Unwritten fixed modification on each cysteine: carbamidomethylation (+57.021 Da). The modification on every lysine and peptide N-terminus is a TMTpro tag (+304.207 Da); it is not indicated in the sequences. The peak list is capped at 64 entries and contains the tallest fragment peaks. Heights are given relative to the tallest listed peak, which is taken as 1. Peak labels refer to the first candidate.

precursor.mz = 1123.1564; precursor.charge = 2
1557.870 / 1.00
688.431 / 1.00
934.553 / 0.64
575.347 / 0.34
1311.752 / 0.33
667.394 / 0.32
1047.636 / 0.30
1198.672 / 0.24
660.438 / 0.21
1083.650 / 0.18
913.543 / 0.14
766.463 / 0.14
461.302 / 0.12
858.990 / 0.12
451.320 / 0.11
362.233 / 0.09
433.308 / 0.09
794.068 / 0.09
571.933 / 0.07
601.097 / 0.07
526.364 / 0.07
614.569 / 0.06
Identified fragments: 362.233 is b1, 433.308 is a2, 451.320 is y1, 461.302 is b2, 575.347 is b3, 660.438 is a4, 667.394 is y3, 688.431 is b4, 766.463 is y4, 913.543 is b7, 934.553 is y6, 1047.636 is y7, 1083.650 is b9, 1198.672 is b10, 1311.752 is b11, 1557.870 is y13
Matches:
#1 GVNLPGAAVDLPAVSEK	very high
Modified residues: only the fixed ones; Mass error: +0.3 ppm; Residues whose order the peaks leave open: P5-A7, A8-V9, P12-A13, S15-E16

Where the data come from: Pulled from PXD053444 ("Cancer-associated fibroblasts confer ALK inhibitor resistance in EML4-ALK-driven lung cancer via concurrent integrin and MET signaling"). In terms of species, the sample is from Homo sapiens. Conditions of this sample: run type: fraction series; extract: whole proteome (no phospho-enrichment); tmt channels: vehicle (DMSO) or ALK inhibitor (AL1), monoculture or coculture with fibroblasts, 4 replicates each; fraction: 16. Peptides were generated by digestion with trypsin. These spectra were measured on Q Exactive.